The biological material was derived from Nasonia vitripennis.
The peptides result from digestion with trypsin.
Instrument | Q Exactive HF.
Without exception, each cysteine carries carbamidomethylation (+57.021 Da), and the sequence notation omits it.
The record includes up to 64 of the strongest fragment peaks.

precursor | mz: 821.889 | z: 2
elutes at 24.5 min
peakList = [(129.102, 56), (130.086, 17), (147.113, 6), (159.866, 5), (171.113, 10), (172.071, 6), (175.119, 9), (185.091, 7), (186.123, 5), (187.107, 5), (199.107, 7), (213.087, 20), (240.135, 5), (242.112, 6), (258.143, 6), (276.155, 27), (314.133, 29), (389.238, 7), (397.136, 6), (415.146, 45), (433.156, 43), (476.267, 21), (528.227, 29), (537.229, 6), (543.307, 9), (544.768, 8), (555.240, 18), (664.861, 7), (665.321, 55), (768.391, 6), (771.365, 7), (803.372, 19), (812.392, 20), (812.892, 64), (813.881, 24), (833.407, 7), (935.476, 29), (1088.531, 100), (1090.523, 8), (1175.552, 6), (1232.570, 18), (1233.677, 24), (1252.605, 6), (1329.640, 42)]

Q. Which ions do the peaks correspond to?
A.
  171.113 a2
  175.119 y1
  185.091 internal SP
  199.107 b2
  213.087 internal PD
  242.112 internal PGS
  314.133 b3
  537.229 b6-18
  544.768 y11^2
  555.240 b6
  665.321 y14^2
  771.365 y16^2
  833.407 y8
  1088.531 y11
  1175.552 y12
  1232.570 y13
  1329.640 y14

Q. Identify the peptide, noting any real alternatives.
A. TPDPGSPSAAQTASAER (confidence 0.99)